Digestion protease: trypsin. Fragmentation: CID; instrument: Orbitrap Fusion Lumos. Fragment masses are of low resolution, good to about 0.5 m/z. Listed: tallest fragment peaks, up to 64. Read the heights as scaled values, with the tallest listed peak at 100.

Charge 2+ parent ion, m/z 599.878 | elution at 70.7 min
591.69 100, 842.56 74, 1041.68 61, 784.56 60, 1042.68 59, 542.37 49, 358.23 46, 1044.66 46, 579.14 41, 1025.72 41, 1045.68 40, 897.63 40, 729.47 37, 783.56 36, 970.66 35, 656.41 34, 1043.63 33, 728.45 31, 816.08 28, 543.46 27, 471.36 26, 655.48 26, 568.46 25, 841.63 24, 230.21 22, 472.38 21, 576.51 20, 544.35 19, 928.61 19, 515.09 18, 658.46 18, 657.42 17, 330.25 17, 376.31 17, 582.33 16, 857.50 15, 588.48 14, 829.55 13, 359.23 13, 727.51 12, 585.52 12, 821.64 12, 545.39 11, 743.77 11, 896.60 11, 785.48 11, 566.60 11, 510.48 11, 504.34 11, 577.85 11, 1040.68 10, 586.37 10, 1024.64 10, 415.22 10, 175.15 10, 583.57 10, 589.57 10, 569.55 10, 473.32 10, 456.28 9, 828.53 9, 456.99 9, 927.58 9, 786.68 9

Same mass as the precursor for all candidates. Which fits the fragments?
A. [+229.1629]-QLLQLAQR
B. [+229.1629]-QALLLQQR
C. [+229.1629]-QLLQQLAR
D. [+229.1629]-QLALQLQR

Choose D, [+229.1629]-QLALQLQR.

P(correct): 0.99
Ion assignments:
175.15 → y1
544.35 → y4
657.42 → y5
728.45 → y6
841.63 → y7
358.23 → b1
471.36 → b2
542.37 → b3
655.48 → b4
783.56 → b5
896.60 → b6
1024.64 → b7
330.25 → a1
359.23 → b1 isotope